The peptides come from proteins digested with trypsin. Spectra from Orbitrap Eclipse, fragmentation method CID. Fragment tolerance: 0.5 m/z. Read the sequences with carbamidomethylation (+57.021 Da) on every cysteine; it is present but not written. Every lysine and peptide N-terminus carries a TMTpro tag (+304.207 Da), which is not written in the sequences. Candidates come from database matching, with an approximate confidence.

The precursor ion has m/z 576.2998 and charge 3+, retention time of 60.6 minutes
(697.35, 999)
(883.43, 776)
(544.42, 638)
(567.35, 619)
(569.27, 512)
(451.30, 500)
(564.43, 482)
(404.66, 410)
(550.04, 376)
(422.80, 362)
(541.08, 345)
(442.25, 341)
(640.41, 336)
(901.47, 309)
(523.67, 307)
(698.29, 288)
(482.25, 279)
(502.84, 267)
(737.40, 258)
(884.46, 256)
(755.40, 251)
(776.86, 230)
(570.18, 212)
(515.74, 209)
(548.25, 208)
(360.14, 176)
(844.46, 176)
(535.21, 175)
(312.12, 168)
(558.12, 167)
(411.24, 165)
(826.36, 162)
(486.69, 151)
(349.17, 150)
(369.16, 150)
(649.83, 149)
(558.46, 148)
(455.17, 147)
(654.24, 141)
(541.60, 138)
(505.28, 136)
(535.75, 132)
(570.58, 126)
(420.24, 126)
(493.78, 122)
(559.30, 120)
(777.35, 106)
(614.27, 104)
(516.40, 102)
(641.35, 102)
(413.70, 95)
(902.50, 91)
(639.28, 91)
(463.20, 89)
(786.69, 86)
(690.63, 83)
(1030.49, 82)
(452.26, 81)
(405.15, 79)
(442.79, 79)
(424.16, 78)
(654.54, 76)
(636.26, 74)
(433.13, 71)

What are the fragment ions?
312.12 -> y2, 349.17 -> y7++, 411.24 -> y3, 420.24 -> b1, 422.80 -> y8++, 442.25 -> b6++ or y9-H2O++, 451.30 -> y9++, 482.25 -> y4, 486.69 -> y10++, 515.74 -> b7++, 544.42 -> b8++, 567.35 -> b2, 569.27 -> y5, 570.18 -> y5 isotope, 614.27 -> b10-H2O++, 636.26 -> b3-H2O, 640.41 -> y6, 641.35 -> y6 isotope, 649.83 -> b11-H2O++, 654.54 -> y13++, 697.35 -> y7, 698.29 -> y7 isotope, 737.40 -> b4-H2O, 755.40 -> b4, 776.86 -> b13++, 826.36 -> b5, 844.46 -> y8, 883.43 -> b6, 884.46 -> b6 isotope, 901.47 -> y9, 902.50 -> y9 isotope, 1030.49 -> b7

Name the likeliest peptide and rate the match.
DFSTAGFGASAVHR
P(correct): 99%

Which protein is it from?
Putative penicillin acylase (KY5_1558c, A0A291Q500), residues 685 to 698.

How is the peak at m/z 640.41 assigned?
It is y6 at m/z 640.41: the last 6 residues (ASAVHR), charge 1+.

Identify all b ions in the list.
b1, b2, b4, b5, b6, b7, b8 and b13.

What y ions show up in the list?
y2, y3, y4, y5, y6, y7, y8, y9, y10 and y13.